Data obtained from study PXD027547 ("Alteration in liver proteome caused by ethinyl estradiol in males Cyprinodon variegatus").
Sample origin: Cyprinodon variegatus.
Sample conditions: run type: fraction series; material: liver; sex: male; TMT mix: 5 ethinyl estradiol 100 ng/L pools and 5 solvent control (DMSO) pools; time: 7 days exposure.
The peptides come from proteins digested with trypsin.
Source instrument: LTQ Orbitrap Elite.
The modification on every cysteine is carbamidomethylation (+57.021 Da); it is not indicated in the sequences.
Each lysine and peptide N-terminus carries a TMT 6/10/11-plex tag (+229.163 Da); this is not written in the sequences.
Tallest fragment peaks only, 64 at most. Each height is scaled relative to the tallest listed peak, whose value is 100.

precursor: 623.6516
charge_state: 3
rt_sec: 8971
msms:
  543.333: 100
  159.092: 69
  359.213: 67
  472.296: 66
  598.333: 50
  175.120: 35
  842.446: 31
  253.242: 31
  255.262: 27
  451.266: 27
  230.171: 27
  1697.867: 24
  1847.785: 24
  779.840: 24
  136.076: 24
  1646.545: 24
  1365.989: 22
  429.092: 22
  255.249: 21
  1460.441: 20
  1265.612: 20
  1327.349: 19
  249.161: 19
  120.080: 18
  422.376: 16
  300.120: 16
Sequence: ELAPSDENWFYIR (high, 99%)
Modifications: only the fixed ones | Calculated mass: 1867.9308 Da | Backbone bonds with an ion: 7 of 12 | Protein's organism: Cyprinodon variegatus
Matched peaks:
  120.080 imm(F)
  136.076 imm(Y)
  159.092 imm(W)
  175.120 y1
  230.171 tag ion
  300.120 internal-PSD
  359.213 b1
  451.266 y3
  472.296 b2
  543.333 b3
  598.333 y4
  842.446 b6